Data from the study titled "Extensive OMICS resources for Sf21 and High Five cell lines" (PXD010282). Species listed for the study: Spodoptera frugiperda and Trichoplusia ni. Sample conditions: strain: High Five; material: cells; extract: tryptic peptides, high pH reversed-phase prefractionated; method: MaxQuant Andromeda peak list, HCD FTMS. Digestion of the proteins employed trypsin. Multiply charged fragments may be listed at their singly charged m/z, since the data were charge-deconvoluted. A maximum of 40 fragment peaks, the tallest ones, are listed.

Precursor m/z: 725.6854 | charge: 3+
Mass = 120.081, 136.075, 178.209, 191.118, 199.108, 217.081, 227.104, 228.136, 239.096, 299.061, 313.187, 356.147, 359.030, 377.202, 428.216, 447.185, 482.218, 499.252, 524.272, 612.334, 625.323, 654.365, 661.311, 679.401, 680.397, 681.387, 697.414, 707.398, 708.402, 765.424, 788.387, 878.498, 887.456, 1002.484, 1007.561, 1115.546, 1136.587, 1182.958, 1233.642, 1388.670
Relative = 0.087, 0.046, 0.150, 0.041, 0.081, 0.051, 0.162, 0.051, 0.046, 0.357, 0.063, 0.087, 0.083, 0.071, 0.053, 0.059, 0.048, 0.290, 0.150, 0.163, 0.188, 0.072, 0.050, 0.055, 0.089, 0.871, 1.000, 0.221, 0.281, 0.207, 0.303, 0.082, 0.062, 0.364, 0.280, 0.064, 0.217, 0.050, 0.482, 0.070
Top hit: SSSNALVQGSEIDVYTFTEK, 90%
Elemental formula: C94H147N23O36; Precursor error: -1.6 ppm; Matched intensity: 20%; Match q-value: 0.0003; Protein: Uncharacterized protein LOC113495895 (LOC113495895, A0A7E5VRC4); Organism: Trichoplusia ni; Neutral mass: 2174.034 Da
Annotated peaks: 120.081 imm(F), 136.075 imm(Y), 377.202 y3+, 447.185 b5+, 524.272 y4+, 625.323 y5+, 788.387 y6+, 887.456 y7+, 1002.484 y8+, 1388.670 y12+